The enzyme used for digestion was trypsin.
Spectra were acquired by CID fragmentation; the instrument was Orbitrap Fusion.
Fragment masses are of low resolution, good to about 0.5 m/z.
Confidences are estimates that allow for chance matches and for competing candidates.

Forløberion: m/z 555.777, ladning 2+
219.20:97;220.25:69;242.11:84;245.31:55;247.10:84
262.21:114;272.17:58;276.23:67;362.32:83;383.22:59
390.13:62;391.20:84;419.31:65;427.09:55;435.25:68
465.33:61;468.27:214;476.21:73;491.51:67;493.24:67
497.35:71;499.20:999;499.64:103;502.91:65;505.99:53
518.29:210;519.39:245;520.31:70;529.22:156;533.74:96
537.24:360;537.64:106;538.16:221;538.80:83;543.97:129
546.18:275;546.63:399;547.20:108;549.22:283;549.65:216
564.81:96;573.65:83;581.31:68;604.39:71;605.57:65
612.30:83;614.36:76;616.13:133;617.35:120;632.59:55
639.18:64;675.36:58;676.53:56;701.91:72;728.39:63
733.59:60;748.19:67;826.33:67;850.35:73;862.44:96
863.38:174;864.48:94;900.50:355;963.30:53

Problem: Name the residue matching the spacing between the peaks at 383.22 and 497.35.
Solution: The difference is 114.13, which corresponds to asparagine (N), residue mass 114.04.

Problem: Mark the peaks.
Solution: 272.17 y2 +PR, 499.20 y5 +GGL, 614.36 y6 +D, 728.39 y7 +N, 900.50 y9 +GD, 383.22 b4, 497.35 b5 +N, 612.30 b6 +D, 546.63 parent-H2O 2+

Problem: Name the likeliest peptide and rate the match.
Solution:
1. LPGDNDGGLPR: 99%

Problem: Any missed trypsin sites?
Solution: Missed sites: 0.

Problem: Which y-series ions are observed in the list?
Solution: y2, y5, y6, y7 and y9.